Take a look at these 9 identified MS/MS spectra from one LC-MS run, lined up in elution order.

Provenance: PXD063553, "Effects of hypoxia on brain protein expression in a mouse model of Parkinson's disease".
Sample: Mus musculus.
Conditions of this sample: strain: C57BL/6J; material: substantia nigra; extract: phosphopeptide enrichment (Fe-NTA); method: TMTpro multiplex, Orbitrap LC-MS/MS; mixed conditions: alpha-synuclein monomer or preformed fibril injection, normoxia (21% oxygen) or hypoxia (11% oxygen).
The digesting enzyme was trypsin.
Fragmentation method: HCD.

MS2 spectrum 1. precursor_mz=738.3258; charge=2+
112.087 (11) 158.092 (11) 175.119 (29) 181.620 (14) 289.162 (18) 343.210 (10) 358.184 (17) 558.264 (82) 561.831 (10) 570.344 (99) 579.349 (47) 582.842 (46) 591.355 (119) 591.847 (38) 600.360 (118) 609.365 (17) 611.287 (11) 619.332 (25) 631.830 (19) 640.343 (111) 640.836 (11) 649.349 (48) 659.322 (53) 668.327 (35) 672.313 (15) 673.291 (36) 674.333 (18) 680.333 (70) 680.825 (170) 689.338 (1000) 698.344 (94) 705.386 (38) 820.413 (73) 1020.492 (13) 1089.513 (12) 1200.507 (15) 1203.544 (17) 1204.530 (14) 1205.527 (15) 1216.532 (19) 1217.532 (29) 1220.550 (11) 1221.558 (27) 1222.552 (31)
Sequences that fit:
  [+304.2071]-REDDAES[+79.9663]GGR	98%
Chemical formula: C48[13C]7H92N17[15N]2O26P | Theoretical neutral mass: 1474.6374 Da
Peak identities: 689.338 -> parent-H3PO4^2, 558.264 -> y6-H3PO4, 820.413 -> b4, 705.386 -> b3, 673.291 -> y7-H3PO4, 175.119 -> y1, 289.162 -> y3, 358.184 -> y4-H3PO4, 1020.492 -> b6, 1089.513 -> b7-H3PO4, 112.087 -> R-NH3 immonium, 158.092 -> y1-NH3

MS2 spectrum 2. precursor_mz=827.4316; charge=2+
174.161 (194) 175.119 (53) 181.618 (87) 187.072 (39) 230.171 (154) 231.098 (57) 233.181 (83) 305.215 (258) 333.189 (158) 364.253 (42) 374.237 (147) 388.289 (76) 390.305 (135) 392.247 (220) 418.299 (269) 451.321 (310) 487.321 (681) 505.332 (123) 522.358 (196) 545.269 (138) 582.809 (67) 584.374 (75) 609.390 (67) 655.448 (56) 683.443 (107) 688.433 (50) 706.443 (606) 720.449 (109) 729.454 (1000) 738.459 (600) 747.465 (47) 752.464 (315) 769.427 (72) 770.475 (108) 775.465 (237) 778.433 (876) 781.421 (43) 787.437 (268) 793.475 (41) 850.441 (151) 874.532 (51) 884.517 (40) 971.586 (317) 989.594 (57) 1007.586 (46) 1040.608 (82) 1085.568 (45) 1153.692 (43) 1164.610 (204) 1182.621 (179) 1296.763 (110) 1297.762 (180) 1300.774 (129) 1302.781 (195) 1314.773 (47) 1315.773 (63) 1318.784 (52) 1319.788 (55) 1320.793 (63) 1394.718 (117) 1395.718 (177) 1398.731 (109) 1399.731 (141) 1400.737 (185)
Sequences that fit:
  [+304.2071]-LS[+79.9663]PVS[+79.9663]PSAK[+304.2071]	99%
Chemical formula: C55[13C]14H120N12[15N]4O25P2 | Theoretical neutral mass: 1652.8437 Da
Peak identities: 487.321 -> b2-H3PO4, 706.443 -> y4, 971.586 -> y7-H3PO4, 451.321 -> y1, 418.299 -> b1, 305.215 -> tag ion, 775.465 -> y5-H3PO4, 522.358 -> y2, 850.441 -> b5-H3PO4, 390.305 -> a1, 505.332 -> y2-NH3, 683.443 -> b4-H3PO4, 584.374 -> b3-H3PO4, 609.390 -> y3, 874.532 -> y6-H3PO4, 688.433 -> y4-H2O, 781.421 -> b4

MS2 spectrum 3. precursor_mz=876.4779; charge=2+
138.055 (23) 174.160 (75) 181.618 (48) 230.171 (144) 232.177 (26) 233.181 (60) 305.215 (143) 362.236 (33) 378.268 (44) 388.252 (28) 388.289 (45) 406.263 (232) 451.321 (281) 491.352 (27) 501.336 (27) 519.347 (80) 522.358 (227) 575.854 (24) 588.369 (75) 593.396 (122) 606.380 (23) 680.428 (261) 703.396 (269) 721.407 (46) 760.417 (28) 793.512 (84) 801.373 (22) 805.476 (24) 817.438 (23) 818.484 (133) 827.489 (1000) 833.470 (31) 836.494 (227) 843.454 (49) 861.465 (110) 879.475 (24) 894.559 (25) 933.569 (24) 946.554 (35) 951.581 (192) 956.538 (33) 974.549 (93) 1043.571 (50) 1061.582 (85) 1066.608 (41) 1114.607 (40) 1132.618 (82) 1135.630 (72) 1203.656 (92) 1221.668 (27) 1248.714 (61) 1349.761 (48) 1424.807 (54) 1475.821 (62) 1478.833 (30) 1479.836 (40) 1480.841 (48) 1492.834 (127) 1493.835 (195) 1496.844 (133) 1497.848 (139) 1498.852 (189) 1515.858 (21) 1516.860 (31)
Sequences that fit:
  [+304.2071]-TIS[+79.9663]DGTISAAK[+304.2071]	99%
Chemical formula: C60[13C]14H129N14[15N]4O27P | Theoretical neutral mass: 1750.9363 Da
Peak identities: 827.489 -> parent-H3PO4^2, 451.321 -> y1, 703.396 -> b4-H3PO4, 680.428 -> y4, 406.263 -> b1, 522.358 -> y2, 951.581 -> y7, 305.215 -> tag ion, 593.396 -> y3, 861.465 -> b6-H3PO4, 974.549 -> b7-H3PO4, 1203.656 -> b10-H3PO4, 1061.582 -> b8-H3PO4, 793.512 -> y5, 1132.618 -> b9-H3PO4, 519.347 -> b2, 588.369 -> b3-H3PO4, 1135.630 -> y9-H3PO4, 1248.714 -> y10-H3PO4, 378.268 -> a1, 1066.608 -> y8, 760.417 -> b5-H3PO4, 388.252 -> y5-H2O^2, 501.336 -> b2-H2O, 491.352 -> a2, 894.559 -> y6, 933.569 -> y7-H2O, 801.373 -> b4

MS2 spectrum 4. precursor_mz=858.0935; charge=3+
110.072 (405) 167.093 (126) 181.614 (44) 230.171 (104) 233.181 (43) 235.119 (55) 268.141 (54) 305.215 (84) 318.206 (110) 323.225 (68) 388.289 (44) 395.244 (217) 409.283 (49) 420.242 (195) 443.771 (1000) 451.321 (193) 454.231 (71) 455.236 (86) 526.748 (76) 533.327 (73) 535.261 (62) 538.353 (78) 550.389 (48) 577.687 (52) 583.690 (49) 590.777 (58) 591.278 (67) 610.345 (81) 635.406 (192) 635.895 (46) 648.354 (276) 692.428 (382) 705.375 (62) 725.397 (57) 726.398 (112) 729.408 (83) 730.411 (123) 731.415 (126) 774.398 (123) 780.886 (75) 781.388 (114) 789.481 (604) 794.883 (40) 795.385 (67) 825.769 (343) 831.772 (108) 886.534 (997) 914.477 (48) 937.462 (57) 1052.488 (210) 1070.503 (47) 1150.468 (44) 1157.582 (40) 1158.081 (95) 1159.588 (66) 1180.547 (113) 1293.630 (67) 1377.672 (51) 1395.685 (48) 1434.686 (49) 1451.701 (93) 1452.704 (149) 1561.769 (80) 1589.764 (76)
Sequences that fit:
  [+304.2071]-DLDGS[+79.9663]YDQLTGHPPGPSK[+304.2071]	99%
Chemical formula: C97[13C]14H173N24[15N]4O39P | Theoretical neutral mass: 2571.2503 Da
Peak identities: 443.771 -> y6^2, 886.534 -> y6, 789.481 -> y5, 110.072 -> H immonium, 692.428 -> y4, 648.354 -> b3, 395.244 -> y5^2, 1052.488 -> b7-H3PO4, 420.242 -> b1, 451.321 -> y1, 635.406 -> y3, 1452.704 -> b11-H3PO4 isotope, 774.398 -> b5-H3PO4, 1180.547 -> b8-H3PO4, 318.206 -> y3^2, 1451.701 -> b11-H3PO4, 305.215 -> tag ion, 538.353 -> y2, 533.327 -> b2, 795.385 -> b12-H3PO4^2 isotope, 1293.630 -> b9-H3PO4, 705.375 -> b4, 937.462 -> b6-H3PO4, 235.119 -> internal HP, 1150.468 -> b7, 794.883 -> b12-H3PO4^2

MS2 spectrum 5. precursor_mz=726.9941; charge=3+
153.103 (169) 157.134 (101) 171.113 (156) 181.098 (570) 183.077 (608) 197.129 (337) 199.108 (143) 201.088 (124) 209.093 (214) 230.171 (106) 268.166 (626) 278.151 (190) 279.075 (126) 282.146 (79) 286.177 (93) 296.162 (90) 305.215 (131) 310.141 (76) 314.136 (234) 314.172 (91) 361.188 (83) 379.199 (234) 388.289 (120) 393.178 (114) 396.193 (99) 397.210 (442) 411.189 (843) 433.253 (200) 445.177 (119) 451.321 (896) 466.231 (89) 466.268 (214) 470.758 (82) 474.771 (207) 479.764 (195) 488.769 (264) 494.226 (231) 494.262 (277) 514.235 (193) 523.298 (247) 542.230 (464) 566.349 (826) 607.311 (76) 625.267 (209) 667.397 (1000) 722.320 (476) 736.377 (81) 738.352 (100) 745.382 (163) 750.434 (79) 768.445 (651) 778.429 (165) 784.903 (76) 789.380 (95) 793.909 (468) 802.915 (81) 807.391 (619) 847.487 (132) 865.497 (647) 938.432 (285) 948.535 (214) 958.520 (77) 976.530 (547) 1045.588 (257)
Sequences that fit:
  [+42.0106]-SALT[+79.9663]PPTDMPT[+79.9663]PTTDK[+304.2071]	90%
  [+42.0106]-S[+79.9663]ALTPPTDMPT[+79.9663]PTTDK[+304.2071]	5%
Chemical formula: C81[13C]7H146N18[15N]2O37P2S | Theoretical neutral mass: 2177.9529 Da
Peak identities (best match): 667.397 -> y3, 451.321 -> y1, 411.189 -> internal PPTD, 566.349 -> y2, 768.445 -> y4, 865.497 -> y5, 807.391 -> b8-H3PO4, 183.077 -> b2-H2O, 181.098 -> internal PT-H2O, 793.909 -> y12-H3PO4^2, 542.230 -> internal PPTDM, 397.210 -> b4-H3PO4, 938.432 -> b9-H3PO4, 494.262 -> b5-H3PO4, 1045.588 -> y7-H3PO4, 523.298 -> y7-H3PO4^2, 314.136 -> internal PTD, 948.535 -> y6-H3PO4, 474.771 -> y6-H3PO4^2, 433.253 -> y5^2, 745.382 -> y11-H3PO4^2, 171.113 -> internal PT-CO, 199.108 -> internal PT, 847.487 -> y5-H2O, 305.215 -> tag ion, 279.075 -> internal T[+79.9663]P, 201.088 -> b2, 445.177 -> internal PTDM, 286.177 -> a3, 314.172 -> b3, 296.162 -> b3-H2O, 750.434 -> y4-H2O

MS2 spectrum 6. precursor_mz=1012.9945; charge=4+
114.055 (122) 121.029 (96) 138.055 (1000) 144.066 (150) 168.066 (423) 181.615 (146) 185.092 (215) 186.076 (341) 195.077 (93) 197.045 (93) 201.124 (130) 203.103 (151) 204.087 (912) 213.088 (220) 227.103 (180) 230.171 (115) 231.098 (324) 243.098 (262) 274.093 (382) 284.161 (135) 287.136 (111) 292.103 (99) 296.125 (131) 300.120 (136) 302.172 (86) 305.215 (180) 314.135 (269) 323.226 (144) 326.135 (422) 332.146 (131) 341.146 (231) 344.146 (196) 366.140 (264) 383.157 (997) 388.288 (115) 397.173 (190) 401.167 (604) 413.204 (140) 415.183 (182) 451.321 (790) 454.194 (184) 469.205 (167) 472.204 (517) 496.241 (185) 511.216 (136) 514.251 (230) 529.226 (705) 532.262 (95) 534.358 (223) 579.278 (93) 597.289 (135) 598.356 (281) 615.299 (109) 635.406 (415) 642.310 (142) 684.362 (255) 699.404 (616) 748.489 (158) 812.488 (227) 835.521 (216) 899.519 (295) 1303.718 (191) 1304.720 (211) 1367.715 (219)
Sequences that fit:
  [+42.0106]-AETGAGISETVTETTVTETTVTETTEPENQSLTM[+15.9949]K[+304.2071]	90%
Chemical formula: C161[13C]7H279N39[15N]2O71S | Theoretical neutral mass: 4047.9378 Da
Peak identities: 383.157 -> b4-H2O, 451.321 -> y1, 529.226 -> b6, 699.404 -> y3, 401.167 -> b4, 472.204 -> b5, 326.135 -> b3-H2O, 635.406 -> y3-CH4SO, 231.098 -> internal ET, 899.519 -> y5, 598.356 -> y2, 314.135 -> internal TET-H2O, 243.098 -> b2, 684.362 -> y9^2, 341.146 -> internal PEN, 812.488 -> y4, 534.358 -> y2-CH4SO, 213.088 -> internal ET-H2O, 1367.715 -> y9, 835.521 -> y5-CH4SO, 185.092 -> internal TT-H2O, 1304.720 -> y9-CH4SO isotope, 344.146 -> b3, 1303.718 -> y9-CH4SO, 454.194 -> b5-H2O, 227.103 -> internal EP, 305.215 -> tag ion, 469.205 -> internal PENQ, 748.489 -> y4-CH4SO, 203.103 -> internal TT, 642.310 -> b7, 511.216 -> b6-H2O, 284.161 -> internal TVT-H2O, 332.146 -> internal TET, 201.124 -> internal IS, 114.055 -> b1, 287.136 -> internal TGAG, 302.172 -> internal TVT

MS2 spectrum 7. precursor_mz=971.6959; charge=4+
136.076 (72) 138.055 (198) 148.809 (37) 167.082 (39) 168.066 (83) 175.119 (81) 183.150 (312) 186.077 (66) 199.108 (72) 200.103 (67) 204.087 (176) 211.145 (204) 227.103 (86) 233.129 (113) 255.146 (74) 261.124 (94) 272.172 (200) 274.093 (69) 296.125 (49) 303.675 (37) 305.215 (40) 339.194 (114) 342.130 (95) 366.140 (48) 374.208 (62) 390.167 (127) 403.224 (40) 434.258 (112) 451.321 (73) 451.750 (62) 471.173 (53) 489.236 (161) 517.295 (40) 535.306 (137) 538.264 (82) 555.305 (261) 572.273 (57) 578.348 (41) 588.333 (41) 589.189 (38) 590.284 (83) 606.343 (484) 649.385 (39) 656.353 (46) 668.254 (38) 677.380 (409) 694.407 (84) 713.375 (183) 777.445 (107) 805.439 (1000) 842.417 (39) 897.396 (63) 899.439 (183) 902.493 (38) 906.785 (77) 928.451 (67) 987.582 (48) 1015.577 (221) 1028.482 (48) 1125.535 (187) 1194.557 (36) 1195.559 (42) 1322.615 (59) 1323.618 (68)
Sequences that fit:
  [+304.2071]-ETAAQPLPLYDTPYEPEDEGAS[+79.9663]PEGEGTPWPR	95%
Chemical formula: C163[13C]7H249N38[15N]2O62P | Theoretical neutral mass: 3882.7474 Da
Peak identities: 805.439 -> b5, 606.343 -> b3, 677.380 -> b4, 183.150 -> internal PL-CO, 555.305 -> y4, 1015.577 -> b7, 211.145 -> internal PL, 272.172 -> y2, 1125.535 -> y10, 713.375 -> y6, 899.439 -> y8, 489.236 -> internal PLYD, 535.306 -> b2, 390.167 -> internal PYE, 233.129 -> internal PY-CO, 434.258 -> b1, 777.445 -> a5, 342.130 -> internal PED, 261.124 -> internal PY, 227.103 -> internal EP, 590.284 -> internal PLYDT, 175.119 -> y1, 255.146 -> y2-NH3, 136.076 -> Y immonium, 199.108 -> internal TP, 1323.618 -> y13-H3PO4 isotope, 200.103 -> internal AQ, 374.208 -> internal PLY, 1322.615 -> y13-H3PO4, 471.173 -> internal EPED, 987.582 -> a7, 1028.482 -> y9, 656.353 -> y5, 1195.559 -> y11-H3PO4 isotope, 588.333 -> b3-H2O, 578.348 -> a3, 305.215 -> tag ion, 517.295 -> b2-H2O, 649.385 -> a4, 842.417 -> y7, 902.493 -> b6, 1194.557 -> y11-H3PO4

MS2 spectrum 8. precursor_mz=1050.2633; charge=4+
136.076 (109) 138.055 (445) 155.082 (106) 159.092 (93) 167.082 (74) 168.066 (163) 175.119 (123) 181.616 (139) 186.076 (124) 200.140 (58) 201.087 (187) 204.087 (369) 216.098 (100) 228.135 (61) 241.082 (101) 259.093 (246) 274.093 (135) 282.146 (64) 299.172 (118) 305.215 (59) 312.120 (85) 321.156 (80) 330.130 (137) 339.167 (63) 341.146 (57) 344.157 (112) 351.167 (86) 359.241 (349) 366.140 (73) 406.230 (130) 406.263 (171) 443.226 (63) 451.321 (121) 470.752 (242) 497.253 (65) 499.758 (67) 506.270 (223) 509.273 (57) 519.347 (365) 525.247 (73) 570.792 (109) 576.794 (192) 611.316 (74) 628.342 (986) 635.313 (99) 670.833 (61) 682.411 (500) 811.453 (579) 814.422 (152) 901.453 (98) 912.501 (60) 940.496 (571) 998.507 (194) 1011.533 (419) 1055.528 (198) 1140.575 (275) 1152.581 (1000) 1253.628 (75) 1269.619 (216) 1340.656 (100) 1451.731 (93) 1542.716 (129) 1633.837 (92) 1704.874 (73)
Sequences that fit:
  [+304.2071]-TLYEEAEEASDISQQVANLAIS[+79.9663]PTTPGPSWPGDALR	95%
Chemical formula: C174[13C]7H283N44[15N]2O66P | Theoretical neutral mass: 4197.0116 Da
Peak identities: 1152.581 -> y11, 628.342 -> y6, 811.453 -> b4, 940.496 -> b5, 682.411 -> b3, 1011.533 -> b6, 519.347 -> b2, 359.241 -> y3, 1140.575 -> b7, 259.093 -> internal EE, 1269.619 -> b8, 1055.528 -> y10, 998.507 -> y9, 576.794 -> y11^2, 201.087 -> internal EA, 406.263 -> b1, 814.422 -> y7, 330.130 -> internal EEA, 1542.716 -> b11, 175.119 -> y1, 299.172 -> internal QVA, 344.157 -> internal SQQ, 136.076 -> Y immonium, 155.082 -> internal PG, 241.082 -> internal EE-H2O, 1340.656 -> b9, 216.098 -> internal SQ, 901.453 -> y8, 159.092 -> W immonium, 1451.731 -> y14, 1633.837 -> y16-H3PO4, 312.120 -> internal EEA-H2O, 1253.628 -> y12, 611.316 -> y6-NH3, 525.247 -> internal PGPSW, 1704.874 -> y17-H3PO4, 499.758 -> y9^2, 339.167 -> internal PGPS, 443.226 -> internal SQQV, 228.135 -> internal QV, 912.501 -> a5, 305.215 -> tag ion, 200.140 -> internal QV-CO, 341.146 -> internal PGDA

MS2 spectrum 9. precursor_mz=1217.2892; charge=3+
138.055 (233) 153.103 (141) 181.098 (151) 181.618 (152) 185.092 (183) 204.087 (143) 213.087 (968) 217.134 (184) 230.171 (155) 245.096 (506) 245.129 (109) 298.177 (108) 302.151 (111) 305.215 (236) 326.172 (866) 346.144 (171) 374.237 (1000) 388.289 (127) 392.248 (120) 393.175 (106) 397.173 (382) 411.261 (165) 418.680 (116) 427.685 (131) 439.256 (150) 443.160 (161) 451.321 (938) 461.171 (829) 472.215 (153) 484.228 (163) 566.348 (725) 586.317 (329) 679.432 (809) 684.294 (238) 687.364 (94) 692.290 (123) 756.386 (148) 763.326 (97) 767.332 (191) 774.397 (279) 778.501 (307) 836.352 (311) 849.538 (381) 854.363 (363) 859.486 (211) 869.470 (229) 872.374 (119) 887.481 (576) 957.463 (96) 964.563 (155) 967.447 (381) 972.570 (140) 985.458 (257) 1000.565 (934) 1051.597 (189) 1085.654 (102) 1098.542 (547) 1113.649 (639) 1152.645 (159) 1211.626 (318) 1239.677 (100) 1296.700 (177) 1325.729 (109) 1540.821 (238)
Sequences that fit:
  [+304.2071]-S[+79.9663]PDTSLLLPDLLPM[+15.9949]TDPFGSTSDAVIDK[+304.2071]	99%
Chemical formula: C146[13C]14H260N31[15N]4O56PS | Theoretical neutral mass: 3648.8383 Da
Peak identities: 213.087 -> internal PD, 451.321 -> y1, 1000.565 -> b7-H3PO4, 326.172 -> internal LPD, 461.171 -> internal PM[+15.9949]TD, 679.432 -> y3, 566.348 -> y2, 1113.649 -> b8-H3PO4, 887.481 -> b6-H3PO4, 1098.542 -> b7, 245.096 -> internal PM[+15.9949], 849.538 -> y5, 967.447 -> b6-H2O, 854.363 -> b5-H2O, 586.317 -> b3-H3PO4, 1211.626 -> b8, 778.501 -> y4, 774.397 -> b5-H3PO4, 985.458 -> b6, 1540.821 -> y12, 684.294 -> b3, 305.215 -> tag ion, 767.332 -> b4-H2O, 1051.597 -> y7, 217.134 -> internal PF-CO, 185.092 -> internal PD-CO, 1296.700 -> y10, 346.144 -> internal PM[+15.9949]T, 1152.645 -> y8, 964.563 -> y6, 472.215 -> b1, 439.256 -> internal LLPD, 872.374 -> b5, 302.151 -> internal PFG, 245.129 -> internal PF, 1325.729 -> b10-H3PO4, 393.175 -> internal FGST, 1239.677 -> y9, 957.463 -> a6, 687.364 -> b4-H3PO4